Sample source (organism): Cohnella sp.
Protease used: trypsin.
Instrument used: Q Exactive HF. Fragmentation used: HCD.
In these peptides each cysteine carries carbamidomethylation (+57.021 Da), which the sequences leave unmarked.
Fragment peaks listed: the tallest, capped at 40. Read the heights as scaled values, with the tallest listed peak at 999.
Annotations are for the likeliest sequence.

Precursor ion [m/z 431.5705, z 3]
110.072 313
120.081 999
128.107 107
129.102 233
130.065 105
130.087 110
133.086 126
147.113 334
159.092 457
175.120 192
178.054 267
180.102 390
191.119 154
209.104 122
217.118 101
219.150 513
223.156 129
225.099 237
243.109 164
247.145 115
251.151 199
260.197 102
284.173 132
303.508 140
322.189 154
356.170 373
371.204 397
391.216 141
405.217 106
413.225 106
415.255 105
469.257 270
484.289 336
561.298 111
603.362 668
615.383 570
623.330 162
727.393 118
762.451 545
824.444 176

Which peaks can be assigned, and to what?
{"147.113": "y1 +K", "284.173": "y2 +H", "371.204": "y3 +S", "484.289": "y4 +L", "727.393": "y6 +GW", "824.444": "y7 +P", "356.170": "b3 +FAH", "469.257": "b4 +L", "623.330": "b6 +PG", "129.102": "y1-H2O", "130.087": "y1-NH3", "191.119": "a2", "209.104": "AH internal", "223.156": "HL-CO internal", "225.099": "SH internal", "251.151": "HL internal", "322.189": "AHL internal", "110.072": "Imm-H", "120.081": "Imm-F", "159.092": "Imm-W"}

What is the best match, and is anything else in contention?
1. FAHLPGWLSHK, probability 0.99

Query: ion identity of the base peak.
m/z 120.081 is Imm-F: the immonium ion of phenylalanine.

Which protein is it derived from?
Gfo/Idh/MocA family oxidoreductase (KB449_13415, A0ABT6TJ47, Cohnella hashimotonis), residues 16 to 26.

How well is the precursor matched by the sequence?
Against the calculated m/z of 431.5681, the error is +5.5 ppm.

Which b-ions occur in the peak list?
b3, b4 and b6.